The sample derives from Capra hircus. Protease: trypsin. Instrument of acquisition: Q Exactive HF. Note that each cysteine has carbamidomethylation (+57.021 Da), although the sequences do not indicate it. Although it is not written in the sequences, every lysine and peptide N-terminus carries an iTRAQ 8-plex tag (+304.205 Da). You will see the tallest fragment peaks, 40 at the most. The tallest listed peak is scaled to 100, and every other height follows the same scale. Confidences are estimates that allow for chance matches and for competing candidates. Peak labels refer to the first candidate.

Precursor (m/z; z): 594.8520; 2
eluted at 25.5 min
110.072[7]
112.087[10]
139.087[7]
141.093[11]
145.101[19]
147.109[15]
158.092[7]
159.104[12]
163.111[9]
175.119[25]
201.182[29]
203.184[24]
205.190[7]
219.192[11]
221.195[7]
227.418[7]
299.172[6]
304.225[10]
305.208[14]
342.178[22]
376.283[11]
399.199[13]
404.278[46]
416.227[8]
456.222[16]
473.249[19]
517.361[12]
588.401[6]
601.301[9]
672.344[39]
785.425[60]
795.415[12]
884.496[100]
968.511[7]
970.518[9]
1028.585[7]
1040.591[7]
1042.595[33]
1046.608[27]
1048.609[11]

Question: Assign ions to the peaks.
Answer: 175.119 y1 | 416.227 y4 | 473.249 y5 | 601.301 y6 | 672.344 y7 | 785.425 y8 | 404.278 b1 | 517.361 b2 | 588.401 b3 | 158.092 y1-NH3 | 342.178 y3-NH3 | 399.199 y4-NH3 | 456.222 y5-NH3 | 376.283 a1 | 112.087 imm. R-NH3

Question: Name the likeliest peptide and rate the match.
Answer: {"VIAQGGPSR": "99%"}